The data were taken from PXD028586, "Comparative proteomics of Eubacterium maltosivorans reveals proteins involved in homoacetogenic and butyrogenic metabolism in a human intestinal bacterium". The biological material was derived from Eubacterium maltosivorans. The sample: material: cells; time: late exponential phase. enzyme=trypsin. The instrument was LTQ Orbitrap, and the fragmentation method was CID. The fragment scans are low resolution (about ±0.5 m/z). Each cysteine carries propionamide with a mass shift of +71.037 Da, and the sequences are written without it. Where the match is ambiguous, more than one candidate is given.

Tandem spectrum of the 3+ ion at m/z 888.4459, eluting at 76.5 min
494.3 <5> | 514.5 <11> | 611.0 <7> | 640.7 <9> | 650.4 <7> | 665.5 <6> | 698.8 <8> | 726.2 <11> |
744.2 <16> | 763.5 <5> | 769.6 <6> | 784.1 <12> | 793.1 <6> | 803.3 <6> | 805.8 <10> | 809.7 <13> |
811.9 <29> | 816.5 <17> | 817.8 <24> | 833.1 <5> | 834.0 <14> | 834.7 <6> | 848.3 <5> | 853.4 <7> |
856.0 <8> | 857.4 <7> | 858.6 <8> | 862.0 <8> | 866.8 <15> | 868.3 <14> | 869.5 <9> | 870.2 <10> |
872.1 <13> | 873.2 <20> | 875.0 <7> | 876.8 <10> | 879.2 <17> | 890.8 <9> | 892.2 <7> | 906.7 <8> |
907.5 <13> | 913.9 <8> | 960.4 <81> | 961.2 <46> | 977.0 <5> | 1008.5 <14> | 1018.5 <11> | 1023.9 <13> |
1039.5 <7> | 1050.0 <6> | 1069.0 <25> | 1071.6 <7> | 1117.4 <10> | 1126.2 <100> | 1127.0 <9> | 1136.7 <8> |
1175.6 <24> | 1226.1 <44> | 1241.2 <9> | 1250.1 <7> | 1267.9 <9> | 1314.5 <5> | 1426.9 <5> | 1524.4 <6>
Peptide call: VLTVDTDPQGNTSSGFGINKNELEK (highly likely)
Theoretical neutral mass: 2662.3086 Da | Precursor error: +2.7 ppm | Bonds covered: 6 of 24 | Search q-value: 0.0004 | Taxon: Eubacterium maltosivorans | Neutral mass: 2662.316 Da | Stretches of unproven order: V1-L2, T6-D7, P8-G17, I18-K25
Peak labels:
494.3: y8^2
960.4: y18^2
640.7: y18^3
1069.0: y20^2 +TD
1126.2: y21^2 +D
1175.6: y22^2 +V
784.1: y22^3
1226.1: y23^2 +T
817.8: y23^3
744.2: b7
857.4: y7-NH3
726.2: b7-H2O
1008.5: b10-H2O
1250.1: b24-H2O^2